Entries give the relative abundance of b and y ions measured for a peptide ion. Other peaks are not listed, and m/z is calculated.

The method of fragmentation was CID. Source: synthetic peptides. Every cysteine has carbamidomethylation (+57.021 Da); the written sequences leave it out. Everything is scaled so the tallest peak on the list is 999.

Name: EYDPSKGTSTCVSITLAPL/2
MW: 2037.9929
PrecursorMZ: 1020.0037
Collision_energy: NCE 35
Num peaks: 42
293.113 3 b(2)
300.192 20 y(3)
408.140 14 b(3)
413.276 16 y(4)
483.214 8 b(9)++
505.193 12 b(4)
514.324 41 y(5)
592.225 34 b(5)
613.753 18 b(11)++
627.408 23 y(6)
663.288 17 b(12)++
706.804 18 b(13)++
714.440 28 y(7)
720.320 50 b(6)
724.395 17 y(14)++
763.346 45 b(14)++
777.341 26 b(7)
813.508 45 y(8)
813.869 45 b(15)++
816.437 291 y(16)++
870.411 153 b(16)++
878.389 123 b(8)
905.930 999 b(17)++
954.456 95 b(18)++
955.482 93 y(18)++
965.421 66 b(9)
973.539 58 y(9)
1066.469 45 b(10)
1074.586 19 y(10)
1161.618 11 y(11)
1226.499 28 b(11)
1262.666 8 y(12)
1319.688 19 y(13)
1325.568 146 b(12)
1412.600 22 b(13)
1447.782 15 y(14)
1525.684 127 b(14)
1534.815 4 y(15)
1626.732 27 b(15)
1631.867 6 y(16)
1739.816 143 b(16)
1810.853 555 b(17)

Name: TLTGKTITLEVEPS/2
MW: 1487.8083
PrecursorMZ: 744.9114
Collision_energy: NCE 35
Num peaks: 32
215.139 3 b(2)
316.187 7 b(3)
332.145 69 y(3)
358.221 23 b(7)++
373.208 2 b(4)
431.214 23 y(4)
465.287 2 b(9)++
501.303 22 b(5)
529.808 31 b(10)++
558.811 4 y(10)++
560.256 205 y(5)
579.342 54 b(11)++
587.322 13 y(11)++
602.351 23 b(6)
637.846 54 y(12)++
643.864 162 b(12)++
673.340 59 y(6)
692.390 80 b(13)++
694.388 1 y(13)++
715.435 139 b(7)
774.388 75 y(7)
816.483 66 b(8)
887.472 14 y(8)
929.567 429 b(9)
988.520 11 y(9)
1058.609 153 b(10)
1116.615 3 y(10)
1157.678 294 b(11)
1173.636 54 y(11)
1274.684 22 y(12)
1286.720 999 b(12)
1387.768 1 y(13)

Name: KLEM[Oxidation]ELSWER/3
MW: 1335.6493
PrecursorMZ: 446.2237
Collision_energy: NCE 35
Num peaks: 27
175.119 23 y(1)
186.118 1 b(3)++
242.186 11 b(2)
245.624 72 y(3)++
259.636 10 b(4)++
289.140 262 y(4)++
304.162 115 y(2)
324.157 77 b(5)++
345.682 42 y(5)++
371.229 55 b(3)
380.699 588 b(6)++
410.203 29 y(6)++
424.215 677 b(7)++
483.721 6 y(7)++
490.241 403 y(3)
517.255 55 b(8)++
518.264 36 b(4)
548.242 23 y(8)++
577.273 999 y(4)
581.776 24 b(9)++
604.784 15 y(9)++
647.307 423 b(5)
690.357 33 y(5)
760.391 138 b(6)
819.400 1 y(6)
847.423 40 b(7)
1033.502 1 b(8)

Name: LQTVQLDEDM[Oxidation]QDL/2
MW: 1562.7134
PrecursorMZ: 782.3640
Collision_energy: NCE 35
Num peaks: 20
242.150 43 b(2)
247.129 13 y(2)
343.198 73 b(3)
375.187 49 y(3)
442.266 233 b(4)
522.223 407 y(4)
570.325 415 b(5)
637.250 443 y(5)
683.409 908 b(6)
766.292 352 y(6)
798.436 293 b(7)
881.319 999 y(7)
927.478 357 b(8)
994.403 582 y(8)
1042.505 148 b(9)
1122.462 630 y(9)
1189.541 114 b(10)
1221.530 87 y(10)
1317.599 132 b(11)
1432.626 29 b(12)

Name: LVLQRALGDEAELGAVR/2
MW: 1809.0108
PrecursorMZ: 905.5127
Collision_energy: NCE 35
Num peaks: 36
274.187 4 y(2)
326.244 10 b(3)
345.224 5 y(3)
402.246 35 y(4)
454.302 14 b(4)
480.243 8 y(9)++
515.330 274 y(5)
548.311 11 b(10)++
565.296 9 y(11)++
610.404 84 b(5)
644.373 37 y(6)
648.351 36 b(12)++
678.865 28 y(13)++
681.441 28 b(6)
715.410 236 y(7)
733.404 31 b(14)++
742.894 45 y(14)++
794.525 80 b(7)
799.436 48 y(15)++
818.457 16 b(16)++
844.452 844 y(8)
851.546 95 b(8)
959.479 63 y(9)
966.573 999 b(9)
1016.501 200 y(10)
1095.616 138 b(10)
1129.585 125 y(11)
1166.653 29 b(11)
1200.622 234 y(12)
1295.695 261 b(12)
1356.723 10 y(13)
1408.779 51 b(13)
1465.801 24 b(14)
1484.782 2 y(14)
1536.838 50 b(15)
1635.906 87 b(16)

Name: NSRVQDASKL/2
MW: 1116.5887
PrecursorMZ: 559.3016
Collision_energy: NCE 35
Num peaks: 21
202.082 15 b(2)
260.197 118 y(2)
331.179 2 y(6)++
347.229 73 y(3)
358.183 31 b(3)
386.191 21 b(7)++
418.266 477 y(4)
429.707 29 b(8)++
457.252 69 b(4)
458.764 10 y(8)++
493.754 192 b(9)++
502.280 61 y(9)++
533.293 158 y(5)
585.310 186 b(5)
661.352 22 y(6)
700.337 845 b(6)
760.420 35 y(7)
771.374 407 b(7)
858.406 999 b(8)
916.521 7 y(8)
986.501 58 b(9)

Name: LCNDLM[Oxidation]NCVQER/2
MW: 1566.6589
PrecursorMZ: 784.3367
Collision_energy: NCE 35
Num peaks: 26
274.122 178 b(2)
304.162 218 y(2)
388.165 48 b(3)
403.185 1 y(6)++
432.220 742 y(3)
476.702 12 y(7)++
503.192 265 b(4)
531.289 436 y(4)
533.244 35 y(8)++
590.758 10 y(9)++
616.276 165 b(5)
647.779 249 y(10)++
691.319 459 y(5)
727.795 440 y(11)++
763.311 242 b(6)
805.362 999 y(6)
877.354 136 b(7)
952.398 990 y(7)
1037.385 113 b(8)
1065.482 480 y(8)
1136.453 208 b(9)
1180.509 314 y(9)
1264.512 138 b(10)
1294.551 731 y(10)
1393.554 139 b(11)
1454.582 5 y(11)